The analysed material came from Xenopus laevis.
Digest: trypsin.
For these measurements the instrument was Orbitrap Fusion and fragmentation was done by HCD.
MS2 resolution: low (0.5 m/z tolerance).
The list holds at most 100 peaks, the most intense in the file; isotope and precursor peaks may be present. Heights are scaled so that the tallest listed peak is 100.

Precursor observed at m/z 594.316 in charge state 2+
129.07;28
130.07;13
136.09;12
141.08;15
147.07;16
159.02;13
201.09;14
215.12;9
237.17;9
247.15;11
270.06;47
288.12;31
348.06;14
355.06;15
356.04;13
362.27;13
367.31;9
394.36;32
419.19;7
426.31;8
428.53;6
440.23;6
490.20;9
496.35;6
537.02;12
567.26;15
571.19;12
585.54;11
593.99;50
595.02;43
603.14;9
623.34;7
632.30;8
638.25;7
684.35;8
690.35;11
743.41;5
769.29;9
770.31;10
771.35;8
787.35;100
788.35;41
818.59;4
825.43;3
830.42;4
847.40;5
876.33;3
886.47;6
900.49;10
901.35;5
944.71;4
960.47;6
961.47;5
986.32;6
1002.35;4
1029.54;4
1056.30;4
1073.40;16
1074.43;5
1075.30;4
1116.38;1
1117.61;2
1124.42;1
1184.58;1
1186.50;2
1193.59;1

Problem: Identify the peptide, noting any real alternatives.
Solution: ASELPSLQNTK, probability 99%

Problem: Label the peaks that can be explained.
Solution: {"147.07": "y1", "362.27": "y3", "490.20": "y4", "690.35": "y6", "787.35": "y7", "394.36": "y7^2", "900.49": "y8", "1029.54": "y9", "159.02": "b2", "288.12": "b3", "129.07": "y1-H2O", "770.31": "y7-NH3", "141.08": "b2-H2O", "270.06": "b3-H2O", "567.26": "b6-H2O", "585.54": "prec-H2O^2", "788.35": "y7 isotope", "901.35": "y8 isotope"}